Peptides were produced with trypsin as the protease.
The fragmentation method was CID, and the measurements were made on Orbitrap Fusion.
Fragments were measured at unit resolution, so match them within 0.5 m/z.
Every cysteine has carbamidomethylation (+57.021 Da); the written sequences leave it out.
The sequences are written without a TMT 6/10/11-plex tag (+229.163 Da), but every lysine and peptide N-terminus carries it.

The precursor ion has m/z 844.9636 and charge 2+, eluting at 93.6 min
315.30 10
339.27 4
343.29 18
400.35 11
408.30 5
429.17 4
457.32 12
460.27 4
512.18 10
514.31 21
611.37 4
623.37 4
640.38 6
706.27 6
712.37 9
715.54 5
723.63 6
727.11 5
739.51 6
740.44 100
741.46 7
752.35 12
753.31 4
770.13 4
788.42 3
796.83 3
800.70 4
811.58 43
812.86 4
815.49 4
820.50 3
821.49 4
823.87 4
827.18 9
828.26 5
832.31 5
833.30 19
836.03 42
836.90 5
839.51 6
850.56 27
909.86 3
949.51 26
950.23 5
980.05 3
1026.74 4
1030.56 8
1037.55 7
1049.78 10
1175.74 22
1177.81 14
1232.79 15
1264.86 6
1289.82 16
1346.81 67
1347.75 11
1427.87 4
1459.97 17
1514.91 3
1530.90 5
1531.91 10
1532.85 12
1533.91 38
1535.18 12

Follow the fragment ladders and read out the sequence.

The neutral mass calculated from the precursor m/z 844.9636 and charge 2+ is 1687.913 Da.

y ions: C-terminus first, starting mass water plus a proton (19.018):
y 512.18: +493.16 = an unresolved gap
y 640.38: +128.20 = Q
y 850.56: +210.18 = a gap (could be L/I + P, in either order)
y 949.51: +98.95 = V
y 1175.74: +226.23 = a gap (could be E + P, or L/I + L/I, in either order)
y 1232.79: +57.05 = G
y 1289.82: +57.03 = G
y 1346.81: +56.99 = G
MH+ exceeds the last y ion by 342.11, corresponding to L/I with the terminal +229.16

In the b series, reading runs from the N-terminus and begins at a proton (1.007):
b1 343.29: +342.28 = L/I with the terminal +229.16
b2 400.35: +57.06 = G
b3 457.32: +56.97 = G
b4 514.31: +56.99 = G
b5 611.37: +97.06 = P
b6 740.44: +129.07 = E
b7 839.51: +99.07 = V
b9 1049.78: +210.27 = a gap (could be L/I + P, in either order)
b10 1177.81: +128.03 = Q
b11 1264.86: +87.05 = S
b12 1427.87: +163.01 = Y
b13 1514.91: +87.04 = S
MH+ minus water minus the last b ion: 156.00 = R

So far the sequence reads LGGGPEV[gap 210.27]QSYSR, with masses in place of the unread parts. Each L may be isoleucine.

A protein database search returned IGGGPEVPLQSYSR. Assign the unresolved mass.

PL accounts for the 210.27 gap (calc. 210.137).
Total: 1687.910 Da calculated, 1687.913 Da from the precursor.

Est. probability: 99%
Peak assignments:
315.30	a1
343.29	b1
400.35	b2
408.30	y3-NH3
457.32	b3
512.18	y4
514.31	b4
611.37	b5
623.37	y5-NH3
640.38	y5
712.37	a6
740.44	b6
741.46	b6 iso1
811.58	a7
821.49	b7-H2O
836.03	precursor-H2O++
839.51	b7
850.56	y7
949.51	y8
1049.78	b9
1175.74	y10
1177.81	b10
1232.79	y11
1264.86	b11
1289.82	y12
1346.81	y13
1347.75	y13 iso1
1427.87	b12
1514.91	b13